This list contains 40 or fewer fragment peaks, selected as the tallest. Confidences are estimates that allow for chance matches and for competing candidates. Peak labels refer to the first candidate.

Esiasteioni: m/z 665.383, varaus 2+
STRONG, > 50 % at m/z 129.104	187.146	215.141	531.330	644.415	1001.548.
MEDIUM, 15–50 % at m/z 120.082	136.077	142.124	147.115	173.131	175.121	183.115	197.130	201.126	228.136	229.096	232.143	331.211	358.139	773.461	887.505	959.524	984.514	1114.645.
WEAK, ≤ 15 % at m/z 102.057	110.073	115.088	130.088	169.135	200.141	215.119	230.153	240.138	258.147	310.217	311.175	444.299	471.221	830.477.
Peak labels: 531.330 (y5), 187.146 (a2), 1001.548 (y9), 644.415 (y6), 215.141 (b2), 887.505 (y8), 175.121 (y1), 197.130 (b2-H2O), 331.211 (y3), 232.143 (y2), 773.461 (y7), 1114.645 (y10), 228.136 (internal IN), 183.115 (internal IS-H2O), 984.514 (y9-NH3), 229.096 (internal NN), 358.139 (internal NNE), 173.131 (internal IS-CO), 201.126 (internal IS), 310.217 (b3-H2O), 471.221 (internal INNE), 200.141 (internal IN-CO), 444.299 (y4), 102.057 (E immonium), 215.119 (y2-NH3)
Best hit: LTINNEISIVGR selected as M+1, probability 90%
Modified residues: none
Elemental formula: C57H101N17O19
Calculated mass: 1327.7460 Da
Backbone bonds with an ion: 10 of 11
Neutral mass: 1328.751 Da (M+1 peak)

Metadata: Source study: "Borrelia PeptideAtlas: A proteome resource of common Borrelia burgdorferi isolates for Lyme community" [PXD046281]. Source organism: Borreliella burgdorferi. Sample details: strain: B31; time: stationary phase; method: Q Exactive.